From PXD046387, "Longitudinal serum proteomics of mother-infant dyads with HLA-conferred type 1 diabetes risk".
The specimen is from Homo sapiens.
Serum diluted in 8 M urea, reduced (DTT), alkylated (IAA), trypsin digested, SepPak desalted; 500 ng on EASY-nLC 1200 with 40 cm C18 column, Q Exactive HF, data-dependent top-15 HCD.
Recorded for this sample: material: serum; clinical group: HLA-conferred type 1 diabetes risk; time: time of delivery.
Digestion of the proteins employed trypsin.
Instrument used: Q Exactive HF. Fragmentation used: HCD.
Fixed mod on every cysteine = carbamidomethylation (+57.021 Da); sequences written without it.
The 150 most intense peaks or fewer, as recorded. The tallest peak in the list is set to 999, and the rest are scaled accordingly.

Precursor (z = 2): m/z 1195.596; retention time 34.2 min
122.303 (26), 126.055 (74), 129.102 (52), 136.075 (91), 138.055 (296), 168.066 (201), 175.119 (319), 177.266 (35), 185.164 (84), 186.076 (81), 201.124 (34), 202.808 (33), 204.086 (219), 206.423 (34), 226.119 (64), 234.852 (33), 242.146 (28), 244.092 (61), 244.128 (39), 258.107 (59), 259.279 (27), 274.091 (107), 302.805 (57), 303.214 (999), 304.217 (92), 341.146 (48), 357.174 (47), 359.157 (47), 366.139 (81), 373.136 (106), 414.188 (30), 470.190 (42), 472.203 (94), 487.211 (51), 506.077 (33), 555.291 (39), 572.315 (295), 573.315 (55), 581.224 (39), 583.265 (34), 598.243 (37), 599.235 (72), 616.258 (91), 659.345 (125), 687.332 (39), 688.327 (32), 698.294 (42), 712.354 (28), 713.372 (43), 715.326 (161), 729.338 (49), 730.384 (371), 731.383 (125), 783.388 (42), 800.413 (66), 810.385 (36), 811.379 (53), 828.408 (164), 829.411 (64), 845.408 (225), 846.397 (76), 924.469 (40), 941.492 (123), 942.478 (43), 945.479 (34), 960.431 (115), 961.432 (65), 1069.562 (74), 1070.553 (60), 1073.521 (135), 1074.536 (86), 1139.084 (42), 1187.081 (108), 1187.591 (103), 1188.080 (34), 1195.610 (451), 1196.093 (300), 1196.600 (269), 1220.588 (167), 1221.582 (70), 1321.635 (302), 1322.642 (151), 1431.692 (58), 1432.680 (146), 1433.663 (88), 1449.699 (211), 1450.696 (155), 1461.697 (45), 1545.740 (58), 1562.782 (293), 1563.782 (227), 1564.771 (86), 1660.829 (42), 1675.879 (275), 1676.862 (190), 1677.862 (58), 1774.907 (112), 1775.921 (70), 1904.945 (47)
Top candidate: DKDQEVLLQTFLDDASPGDKR, 0.98
Formula: C102H164N28O38
Explained intensity: 65%
Bond coverage: 17 of 20
Species: Homo sapiens
Order not fixed by the main ion series: D1-K2, P17-D19
Peak assignments: 175.12 is y1, 303.21 is y2, 572.32 is y5, 659.35 is y6, 730.38 is y7, 845.41 is y8, 960.43 is y9, 1073.52 is y10, 1220.59 is y11, 1321.64 is y12, 1449.70 is y13, 1562.78 is y14, 1675.88 is y15, 1774.91 is y16, 244.13 is b2, 359.16 is b3, 487.21 is b4, 616.26 is b5, 715.33 is b6, 828.41 is b7, 941.49 is b8, 1069.56 is b9, 555.29 is y5-NH3, 1431.69 is y13-H2O, 1432.68 is y13-NH3, 1545.74 is y14-NH3, 226.12 is b2-H2O, 341.15 is b3-H2O, 470.19 is b4-NH3, 598.24 is b5-H2O, 599.24 is b5-NH3, 698.29 is b6-NH3, 811.38 is b7-NH3, 924.47 is b8-NH3, 687.33 is a6, 800.41 is a7, 1187.08 is precursor-NH3++, 244.09 is internal DQ, 258.11 is internal QE, 357.17 is internal QEV, 373.14 is internal DQE, 472.20 is internal DQEV, 304.22 is y2 isotope, 573.32 is y5 isotope, 731.38 is y7 isotope, 829.41 is b7 isotope, 961.43 is y9 isotope, 1187.59 is precursor-NH3++ isotope, 1221.58 is y11 isotope, 1322.64 is y12 isotope, 1450.70 is y13 isotope, 1563.78 is y14 isotope, 1775.92 is y16 isotope